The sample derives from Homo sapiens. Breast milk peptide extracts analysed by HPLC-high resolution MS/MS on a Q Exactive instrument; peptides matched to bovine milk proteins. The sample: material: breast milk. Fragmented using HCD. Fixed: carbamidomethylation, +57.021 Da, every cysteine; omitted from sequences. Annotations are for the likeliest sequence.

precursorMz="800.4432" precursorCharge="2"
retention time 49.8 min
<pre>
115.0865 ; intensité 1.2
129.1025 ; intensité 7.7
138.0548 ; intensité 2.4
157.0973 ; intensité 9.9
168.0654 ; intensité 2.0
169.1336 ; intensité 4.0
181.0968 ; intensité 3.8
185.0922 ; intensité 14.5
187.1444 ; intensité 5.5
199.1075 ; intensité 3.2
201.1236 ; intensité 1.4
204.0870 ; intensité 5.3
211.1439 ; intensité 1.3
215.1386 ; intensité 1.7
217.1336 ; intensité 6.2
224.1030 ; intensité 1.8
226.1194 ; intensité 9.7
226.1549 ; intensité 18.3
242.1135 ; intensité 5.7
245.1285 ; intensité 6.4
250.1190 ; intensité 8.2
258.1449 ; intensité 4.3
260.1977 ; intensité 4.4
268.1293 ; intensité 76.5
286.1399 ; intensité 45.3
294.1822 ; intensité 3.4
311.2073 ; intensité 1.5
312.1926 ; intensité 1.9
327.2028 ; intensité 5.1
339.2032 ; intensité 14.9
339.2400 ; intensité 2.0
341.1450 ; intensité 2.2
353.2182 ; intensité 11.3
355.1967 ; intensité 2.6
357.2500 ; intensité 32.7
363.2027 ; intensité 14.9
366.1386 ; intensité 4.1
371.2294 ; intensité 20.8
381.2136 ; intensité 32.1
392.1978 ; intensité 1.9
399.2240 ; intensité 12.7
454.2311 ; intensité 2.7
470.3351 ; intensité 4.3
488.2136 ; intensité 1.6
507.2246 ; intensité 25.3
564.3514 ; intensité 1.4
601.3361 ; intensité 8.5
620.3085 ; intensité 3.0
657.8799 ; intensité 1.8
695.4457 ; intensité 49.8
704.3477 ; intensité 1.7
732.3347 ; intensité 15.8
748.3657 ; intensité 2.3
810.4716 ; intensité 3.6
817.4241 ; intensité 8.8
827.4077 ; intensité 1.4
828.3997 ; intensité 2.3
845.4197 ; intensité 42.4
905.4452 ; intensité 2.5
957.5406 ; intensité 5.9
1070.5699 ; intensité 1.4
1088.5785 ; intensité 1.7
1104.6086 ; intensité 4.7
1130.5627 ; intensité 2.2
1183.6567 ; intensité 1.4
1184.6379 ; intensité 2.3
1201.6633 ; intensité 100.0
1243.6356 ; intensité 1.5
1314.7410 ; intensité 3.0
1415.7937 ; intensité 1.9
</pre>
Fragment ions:
  260.1977 y2 +KL
  357.2500 y3 +P
  470.3351 y4 +I
  695.4457 y6 +PQ
  810.4716 y7 +D
  957.5406 y8 +F
  1104.6086 y9 +F
  1201.6633 y10 +P
  601.3361 y10²⁺
  1314.7410 y11 +I
  657.8799 y11²⁺
  1415.7937 y12 +T
  185.0922 b2 +SP
  286.1399 b3 +T
  399.2240 b4 +I
  905.4452 b8
  1130.5627 b10 +PQ
  1243.6356 b11 +I
  339.2400 y3-H2O
  1183.6567 y10-H2O
  1184.6379 y10-NH3
  268.1293 b3-H2O
  381.2136 b4-H2O
  157.0973 a2
  258.1449 a3
  371.2294 a4
  181.0968 PT-H2O internal
  187.1444 TI-CO internal
  199.1075 PT internal
  211.1439 IP internal
  215.1386 TI internal
  217.1336 PF-CO internal
  226.1194 PQ internal
  226.1549 PK internal
  245.1285 PF internal
  294.1822 PTI-H2O internal
  312.1926 PTI internal
  339.2032 PQI internal
  341.1450 DPQ internal
  392.1978 PFF internal
  454.2311 DPQI internal
  488.2136 FDPQ internal
  507.2246 PFFD internal
  564.3514 PQIPK internal
  732.3347 PFFDPQ internal
Peptide candidates:
- SPTIPFFDPQIPKL	confident
Monoisotopic mass: 1598.8708 Da; Cleavages seen: 10 of 13; Source protein: Beta-casein (CSN2, P05814); Organism: Homo sapiens; Precursor neutral mass: 1598.872 Da; Order not shown by the fragments: S1-P2, P9-Q10, K13-L14